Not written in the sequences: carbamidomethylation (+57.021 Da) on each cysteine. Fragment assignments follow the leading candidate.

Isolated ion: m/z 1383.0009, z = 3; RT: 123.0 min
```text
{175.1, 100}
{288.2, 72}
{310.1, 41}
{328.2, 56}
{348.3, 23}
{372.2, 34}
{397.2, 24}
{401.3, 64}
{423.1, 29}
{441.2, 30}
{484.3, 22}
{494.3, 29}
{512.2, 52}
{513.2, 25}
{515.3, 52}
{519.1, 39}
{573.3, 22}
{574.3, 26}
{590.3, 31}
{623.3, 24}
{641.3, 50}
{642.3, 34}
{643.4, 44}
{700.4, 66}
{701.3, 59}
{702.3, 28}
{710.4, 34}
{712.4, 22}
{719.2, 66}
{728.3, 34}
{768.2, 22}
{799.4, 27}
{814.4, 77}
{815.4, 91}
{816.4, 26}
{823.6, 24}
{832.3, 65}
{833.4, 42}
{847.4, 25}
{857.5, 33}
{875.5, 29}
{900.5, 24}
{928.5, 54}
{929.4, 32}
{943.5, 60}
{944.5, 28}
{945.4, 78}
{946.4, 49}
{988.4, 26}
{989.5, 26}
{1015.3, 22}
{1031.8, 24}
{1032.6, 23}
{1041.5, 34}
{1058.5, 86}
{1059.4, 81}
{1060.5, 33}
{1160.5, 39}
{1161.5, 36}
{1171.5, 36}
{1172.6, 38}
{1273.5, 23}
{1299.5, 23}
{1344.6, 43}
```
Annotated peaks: y1 +R 175.1, y2 +I 288.2, y3 +L 401.3, y4 +N 515.3, y5 +Q 643.4, y6 +G 700.4, y7 +N 814.4, y8 +E 943.5, y9 +D 1058.5, y10 +L 1171.5, y11 +Q 1299.5, y14^2 +CGE 823.6, b3 +NEQ 372.2, b4 +M(ox) 519.1, b5 +A 590.3, b6 +E 719.2, b7 +L 832.3, b8 +L 945.4, b11 +SGA 1160.5, b12 +L 1273.5, b13 +A 1344.6, b9-NH3 1015.3, b7 iso1 833.4, y8 iso1 944.5, b8 iso1 946.4, b11 iso1 1161.5
Hits:
- NEQM(ox)AELLSGALAPETLAESFIAVCGEQLDENGQNLIR (99%)
Modified residues: oxidation on M4
Formula: C175H284N48O64S2
Mass error: -1.8 ppm
Share of listed intensity explained: 50%
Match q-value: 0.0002
Measured neutral mass: 4145.981 Da

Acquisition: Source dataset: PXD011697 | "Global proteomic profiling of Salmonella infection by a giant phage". Conditions of this sample: organism: Salmonella enterica serovar Typhimurium; material: cells; medium: M9CA medium with glucose. Digestion of the proteins employed trypsin. Spectra from Orbitrap Fusion Lumos. Fragments were measured at unit resolution, so match them within 0.5 m/z.